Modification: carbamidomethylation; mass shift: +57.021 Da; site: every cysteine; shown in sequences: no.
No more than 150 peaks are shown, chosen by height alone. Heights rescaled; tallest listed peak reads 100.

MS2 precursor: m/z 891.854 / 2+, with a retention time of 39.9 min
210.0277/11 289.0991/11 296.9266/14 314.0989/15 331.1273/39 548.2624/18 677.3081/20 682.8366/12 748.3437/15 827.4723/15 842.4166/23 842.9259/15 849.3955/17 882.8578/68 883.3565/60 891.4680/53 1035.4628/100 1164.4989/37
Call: QSDCQEGETAEACAAR
Confidence: 90%
Monoisotopic mass: 1781.6945 Da
Explained intensity: 74%
Measured neutral mass: 1781.693 Da
Order taken from the database: Q1-D3, C4-Q5, G7-E8, A12-R16
Ions assigned: y5 = 548.2624; y6 = 677.3081; y7 = 748.3437; y8 = 849.3955; y10 = 1035.4628; y11 = 1164.4989; b3 = 331.1273; b3-17 = 314.0989; precursor-18(2+) = 882.8578; internal CQ = 289.0991; precursor-18(2+)+i = 883.3565

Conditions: The protease here was trypsin. For these measurements the instrument was Q Exactive.